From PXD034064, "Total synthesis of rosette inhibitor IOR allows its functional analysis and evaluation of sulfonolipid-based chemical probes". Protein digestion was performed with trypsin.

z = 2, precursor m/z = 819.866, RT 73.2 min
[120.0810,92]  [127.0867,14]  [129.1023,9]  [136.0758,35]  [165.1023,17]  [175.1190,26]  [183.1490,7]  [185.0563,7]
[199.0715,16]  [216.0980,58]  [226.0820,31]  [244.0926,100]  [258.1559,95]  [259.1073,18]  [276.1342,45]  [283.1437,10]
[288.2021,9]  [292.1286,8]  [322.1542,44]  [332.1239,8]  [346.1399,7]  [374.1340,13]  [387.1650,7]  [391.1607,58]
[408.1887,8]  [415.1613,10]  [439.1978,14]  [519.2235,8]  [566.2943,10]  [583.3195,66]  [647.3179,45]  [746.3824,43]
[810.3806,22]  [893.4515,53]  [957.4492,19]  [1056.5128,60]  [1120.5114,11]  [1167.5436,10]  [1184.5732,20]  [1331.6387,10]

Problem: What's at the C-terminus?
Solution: The residue is arginine (R).

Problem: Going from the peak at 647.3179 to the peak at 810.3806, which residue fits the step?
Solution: Subtraction gives 163.0627, which matches the residue mass of tyrosine (Y) (163.0633).

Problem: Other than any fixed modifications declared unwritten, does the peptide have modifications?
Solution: Yes, list oxidation on M11.

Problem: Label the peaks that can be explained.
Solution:
175.1190 y1
322.1542 y2
647.3179 y5
810.3806 y6
957.4492 y7
1120.5114 y8
244.0926 b2
391.1607 b3
519.2235 b4
258.1559 y2-CH4SO
583.3195 y5-CH4SO
746.3824 y6-CH4SO
893.4515 y7-CH4SO
1056.5128 y8-CH4SO
1184.5732 y9-CH4SO
1331.6387 y10-CH4SO
226.0820 b2-H2O
374.1340 b3-NH3
216.0980 a2
276.1342 int. FQ
292.1286 int. QY
408.1887 int. FYP
439.1978 int. FQY
120.0810 imm F
136.0758 imm Y

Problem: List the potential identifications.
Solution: NEFQYFYPLDM(+15.99)R (99%)

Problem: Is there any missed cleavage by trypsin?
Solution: There are none.

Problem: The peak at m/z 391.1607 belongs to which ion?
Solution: Identity of m/z 391.1607: b3 - the first 3 residues (NEF), charge 1+.

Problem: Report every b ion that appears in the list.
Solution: b2, b3 and b4.